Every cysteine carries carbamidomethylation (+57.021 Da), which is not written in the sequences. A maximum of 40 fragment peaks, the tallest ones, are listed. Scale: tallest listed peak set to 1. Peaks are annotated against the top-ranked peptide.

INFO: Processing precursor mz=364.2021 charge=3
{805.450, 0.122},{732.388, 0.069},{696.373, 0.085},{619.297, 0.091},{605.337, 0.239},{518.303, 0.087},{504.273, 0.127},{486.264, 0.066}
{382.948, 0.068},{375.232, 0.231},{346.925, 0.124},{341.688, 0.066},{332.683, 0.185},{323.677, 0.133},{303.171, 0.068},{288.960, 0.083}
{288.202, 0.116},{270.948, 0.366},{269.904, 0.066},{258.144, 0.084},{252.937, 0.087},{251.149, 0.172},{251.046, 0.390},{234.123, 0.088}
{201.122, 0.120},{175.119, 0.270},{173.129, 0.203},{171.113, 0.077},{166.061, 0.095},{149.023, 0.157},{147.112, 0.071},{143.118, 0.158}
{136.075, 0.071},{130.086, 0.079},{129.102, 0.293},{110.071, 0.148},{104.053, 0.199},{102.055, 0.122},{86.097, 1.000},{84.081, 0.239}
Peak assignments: imm(L/I) 86.097, y1 175.119, imm(K-NH3) 84.081, y3 375.232, imm(M) 104.053, y4 504.273, imm(E) 102.055, y2 288.202, y5 619.297, y6 732.388, y4-H2O 486.264
Proposed peptides: {"MKVIDESIR": "99%"}
Modifications: none | Molecular formula: C46H83N13O15S | Calculated monoisotopic mass: 1089.5852 Da | Bond coverage: 6 of 8 | Species: Bacillus atrophaeus | Observed mass: 1089.584 Da | Stretches of unproven order: M1-V3

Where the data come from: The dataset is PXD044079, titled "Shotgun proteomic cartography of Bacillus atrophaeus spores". Source species: Bacillus atrophaeus ATCC 9372. Sample details: strain: ATCC 9372; material: spores; extract: SDS-PAGE single band, trypsin digest. Digestion enzyme: trypsin. Spectra from Q Exactive HF.